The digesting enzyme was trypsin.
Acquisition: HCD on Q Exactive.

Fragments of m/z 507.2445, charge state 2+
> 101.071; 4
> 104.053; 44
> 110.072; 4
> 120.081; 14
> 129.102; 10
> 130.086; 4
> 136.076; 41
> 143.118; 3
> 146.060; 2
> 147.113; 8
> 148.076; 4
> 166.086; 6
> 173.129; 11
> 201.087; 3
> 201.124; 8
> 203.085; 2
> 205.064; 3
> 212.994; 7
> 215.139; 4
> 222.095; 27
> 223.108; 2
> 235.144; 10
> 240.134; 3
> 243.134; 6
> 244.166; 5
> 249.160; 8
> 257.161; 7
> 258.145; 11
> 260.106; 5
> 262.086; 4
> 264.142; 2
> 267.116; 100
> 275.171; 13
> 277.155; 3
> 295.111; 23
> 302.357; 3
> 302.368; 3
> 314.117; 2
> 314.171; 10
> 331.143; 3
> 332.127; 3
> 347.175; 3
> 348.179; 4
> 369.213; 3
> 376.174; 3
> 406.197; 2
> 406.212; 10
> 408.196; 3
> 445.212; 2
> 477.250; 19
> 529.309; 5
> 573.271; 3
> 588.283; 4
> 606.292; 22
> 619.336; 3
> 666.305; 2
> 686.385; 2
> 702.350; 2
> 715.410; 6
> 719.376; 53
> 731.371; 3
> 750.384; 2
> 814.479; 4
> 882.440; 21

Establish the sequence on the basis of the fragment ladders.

For the precursor at m/z 507.2445 in charge state 2+, the neutral mass is 1012.474 Da.

Reading from the C-terminal end, the y series starts at water plus a proton (19.018):
y1 147.113: +128.095 = K
y2 275.171: +128.058 = Q
y3 406.212: +131.041 = M
y4 477.250: +71.038 = A
y5 606.292: +129.042 = E
y6 719.376: +113.084 = L/I
y7 882.440: +163.064 = Y
Gap from the last y ion to MH+: 131.04 = M

Here is the b series, read from the N-terminus and starting from a proton (1.007):
b2 295.111: +294.104 = a gap that could be F + M(+15.99), or M + Y
b3 408.196: +113.085 = L/I

Match: MYLEAMQK, calculated mass 1012.472 Da. The mass differences alone cannot distinguish L from I.

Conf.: secure, 99%
Ions assigned: imm(Q) (101.071); imm(M) (104.053); y1-H2O (129.102); y1-NH3 (130.086); imm(Y) (136.076); y1 (147.113); int. EA (201.087); int. AM (203.085); int. LE-CO (215.139); int. LE (243.134); int. YL-CO (249.160); y2-H2O (257.161); y2-NH3 (258.145); int. MQ (260.106); a2 (267.116); y2 (275.171); int. YL (277.155); b2 (295.111); int. EAM-H2O (314.117); int. LEA (314.171); int. AMQ (331.143); int. EAM (332.127); int. YLE (406.197); y3 (406.212); b3 (408.196); int. LEAM (445.212); y4 (477.250); y5-H2O (588.283); y5 (606.292); y6-NH3 (702.350); y6 (719.376); y7 (882.440)